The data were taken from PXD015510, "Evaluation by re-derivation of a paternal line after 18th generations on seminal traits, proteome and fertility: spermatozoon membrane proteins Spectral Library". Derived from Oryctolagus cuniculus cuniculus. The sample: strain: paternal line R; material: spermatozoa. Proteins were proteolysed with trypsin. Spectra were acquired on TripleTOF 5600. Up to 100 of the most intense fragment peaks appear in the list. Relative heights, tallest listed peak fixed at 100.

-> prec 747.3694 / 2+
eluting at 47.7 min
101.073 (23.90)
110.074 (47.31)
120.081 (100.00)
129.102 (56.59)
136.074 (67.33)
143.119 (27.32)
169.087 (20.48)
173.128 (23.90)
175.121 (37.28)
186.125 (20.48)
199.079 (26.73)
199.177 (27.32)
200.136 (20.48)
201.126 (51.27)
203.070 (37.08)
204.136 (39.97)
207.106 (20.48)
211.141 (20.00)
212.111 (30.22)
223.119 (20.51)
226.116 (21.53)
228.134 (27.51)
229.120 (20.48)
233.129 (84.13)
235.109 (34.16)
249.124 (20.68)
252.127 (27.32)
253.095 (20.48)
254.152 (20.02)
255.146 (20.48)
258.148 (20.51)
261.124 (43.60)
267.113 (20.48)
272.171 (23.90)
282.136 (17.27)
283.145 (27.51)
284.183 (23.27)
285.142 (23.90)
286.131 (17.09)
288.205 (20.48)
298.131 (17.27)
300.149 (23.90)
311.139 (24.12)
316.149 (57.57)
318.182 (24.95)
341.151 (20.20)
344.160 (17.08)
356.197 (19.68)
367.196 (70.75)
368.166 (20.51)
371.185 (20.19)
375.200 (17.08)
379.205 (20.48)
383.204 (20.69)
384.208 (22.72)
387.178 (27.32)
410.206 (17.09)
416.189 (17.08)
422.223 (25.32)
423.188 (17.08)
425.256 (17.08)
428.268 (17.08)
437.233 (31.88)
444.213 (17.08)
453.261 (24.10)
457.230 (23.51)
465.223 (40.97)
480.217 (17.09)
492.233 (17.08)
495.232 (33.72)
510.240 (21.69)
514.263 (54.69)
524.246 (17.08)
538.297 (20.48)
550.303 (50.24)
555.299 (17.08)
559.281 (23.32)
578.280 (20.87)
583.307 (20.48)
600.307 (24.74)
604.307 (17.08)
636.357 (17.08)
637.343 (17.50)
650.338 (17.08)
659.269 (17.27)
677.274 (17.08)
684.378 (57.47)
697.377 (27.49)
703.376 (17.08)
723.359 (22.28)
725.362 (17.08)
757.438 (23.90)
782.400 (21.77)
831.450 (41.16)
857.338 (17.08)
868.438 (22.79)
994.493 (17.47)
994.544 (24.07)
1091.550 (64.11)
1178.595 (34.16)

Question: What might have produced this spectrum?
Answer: SDISPYFGLFYGK
Match confidence: very strong, 99%

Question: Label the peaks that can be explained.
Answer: 204.136 (y2), 367.196 (y3), 514.263 (y4), 684.378 (y6), 831.450 (y7), 994.493 (y8), 1091.550 (y9), 1178.595 (y10), 203.070 (b2), 316.149 (b3), 129.102 (y1-H2O), 186.125 (y2-H2O), 637.343 (y11-H2O^2), 318.182 (int. FGL), 725.362 (int. PYFGLF), 120.081 (immonium F), 136.074 (immonium Y)

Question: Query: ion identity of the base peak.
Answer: The peak at m/z 120.081 is assigned to immonium F, which represents the immonium ion of phenylalanine.

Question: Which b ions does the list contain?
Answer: b2 and b3.

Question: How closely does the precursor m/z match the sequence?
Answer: Calculated m/z: 747.3692; error: +0.3 ppm.